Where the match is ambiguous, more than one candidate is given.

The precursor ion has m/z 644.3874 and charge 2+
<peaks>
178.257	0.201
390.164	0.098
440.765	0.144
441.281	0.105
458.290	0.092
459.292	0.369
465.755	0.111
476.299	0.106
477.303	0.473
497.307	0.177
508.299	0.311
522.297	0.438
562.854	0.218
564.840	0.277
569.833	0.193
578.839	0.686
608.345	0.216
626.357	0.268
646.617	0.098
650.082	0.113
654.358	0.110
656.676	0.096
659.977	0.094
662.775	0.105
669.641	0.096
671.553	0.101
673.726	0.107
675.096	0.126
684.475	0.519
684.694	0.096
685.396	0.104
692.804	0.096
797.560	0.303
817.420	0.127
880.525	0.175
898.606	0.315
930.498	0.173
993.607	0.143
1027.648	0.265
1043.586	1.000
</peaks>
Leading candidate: YPETLGRLLIL
Estimated probability: 99%
Elemental formula: C61H102N14O16 | Intensity explained: 52% | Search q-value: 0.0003 | Organism: Homo sapiens
Fragment ions: 390.16 = b3, 465.76 = b8++, 522.30 = b9++, 562.85 = y10++, 569.83 = b10-H2O++, 578.84 = b10++, 654.36 = int(PETLGR), 684.48 = y6, 797.56 = y7, 817.42 = b7, 898.61 = y8, 930.50 = b8, 1027.65 = y9, 1043.59 = b9

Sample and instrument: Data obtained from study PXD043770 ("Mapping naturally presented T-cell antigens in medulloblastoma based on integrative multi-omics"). The sample under study is from Homo sapiens. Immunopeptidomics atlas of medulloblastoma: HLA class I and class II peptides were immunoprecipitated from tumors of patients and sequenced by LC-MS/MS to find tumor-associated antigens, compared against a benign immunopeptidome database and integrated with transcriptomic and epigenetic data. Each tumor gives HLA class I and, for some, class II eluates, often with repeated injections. Recorded for this sample: material: brain tumor tissue; clinical group: medulloblastoma; extract: HLA class I immunoprecipitation (W6/32). Digestion protocol: none (no protease). Measured on Orbitrap Fusion Lumos (CID).